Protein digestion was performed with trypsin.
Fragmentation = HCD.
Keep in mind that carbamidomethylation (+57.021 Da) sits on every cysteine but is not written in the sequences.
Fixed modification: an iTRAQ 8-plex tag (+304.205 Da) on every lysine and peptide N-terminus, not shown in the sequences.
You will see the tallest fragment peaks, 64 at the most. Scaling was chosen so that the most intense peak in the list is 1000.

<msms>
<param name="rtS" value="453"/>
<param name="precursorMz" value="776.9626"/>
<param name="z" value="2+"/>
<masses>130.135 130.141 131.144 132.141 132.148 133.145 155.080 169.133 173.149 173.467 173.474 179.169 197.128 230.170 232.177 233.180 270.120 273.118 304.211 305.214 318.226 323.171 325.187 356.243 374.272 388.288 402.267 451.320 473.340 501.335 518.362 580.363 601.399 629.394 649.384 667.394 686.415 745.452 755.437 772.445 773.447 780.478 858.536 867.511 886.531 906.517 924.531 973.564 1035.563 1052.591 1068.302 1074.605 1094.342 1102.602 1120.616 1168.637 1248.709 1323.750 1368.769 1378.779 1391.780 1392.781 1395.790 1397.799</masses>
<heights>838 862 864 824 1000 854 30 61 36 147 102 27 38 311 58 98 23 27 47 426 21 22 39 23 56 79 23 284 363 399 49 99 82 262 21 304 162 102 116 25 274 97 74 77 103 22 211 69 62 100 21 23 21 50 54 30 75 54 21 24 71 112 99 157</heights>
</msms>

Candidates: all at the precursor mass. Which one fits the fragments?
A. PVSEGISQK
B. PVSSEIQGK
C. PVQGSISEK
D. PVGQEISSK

Chosen: C (PVQGSISEK).

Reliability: 99%
Fragment assignments: 273.118 = int(QGS) | 305.214 = tag ion | 374.272 = a1 | 402.267 = b1 | 451.320 = y1 | 473.340 = a2 | 501.335 = b2 | 580.363 = y2 | 601.399 = a3 | 629.394 = b3 | 649.384 = y3-18 | 667.394 = y3 | 686.415 = b4 | 745.452 = a5 | 755.437 = b5-18 | 773.447 = b5 | 780.478 = y4 | 858.536 = a6 | 867.511 = y5 | 886.531 = b6 | 906.517 = y6-18 | 924.531 = y6 | 973.564 = b7 | 1035.563 = y7-17 | 1052.591 = y7 | 1074.605 = a8 | 1102.602 = b8